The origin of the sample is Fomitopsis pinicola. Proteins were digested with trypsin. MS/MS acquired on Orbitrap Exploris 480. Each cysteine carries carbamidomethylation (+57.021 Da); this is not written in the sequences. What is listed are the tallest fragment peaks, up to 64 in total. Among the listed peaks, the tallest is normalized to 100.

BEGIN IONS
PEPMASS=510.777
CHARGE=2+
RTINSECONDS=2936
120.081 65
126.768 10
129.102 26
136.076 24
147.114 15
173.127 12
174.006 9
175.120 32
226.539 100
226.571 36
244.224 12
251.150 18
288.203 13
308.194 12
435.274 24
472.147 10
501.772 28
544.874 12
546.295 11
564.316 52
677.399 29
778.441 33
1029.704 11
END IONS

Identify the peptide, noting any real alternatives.
QNTLEFIR
Match confidence: confident

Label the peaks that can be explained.
- imm(F), 120.081
- y1, 175.120
- y2, 288.203
- y3, 435.274
- precursor-H2O 2+, 501.772
- y4-H2O, 546.295
- y4, 564.316
- y5, 677.399
- y6, 778.441

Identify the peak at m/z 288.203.
The ion at m/z 288.203 is y2, corresponding to the last 2 residues (IR), charge 1+.

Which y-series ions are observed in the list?
y1, y2, y3, y4, y5 and y6.

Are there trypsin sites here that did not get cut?
Count: 0.

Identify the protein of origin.
Glycosyltransferase family 24 protein (FOMPIDRAFT_100935, S8DZ58, Fomitopsis schrenkii), residues 558 to 565.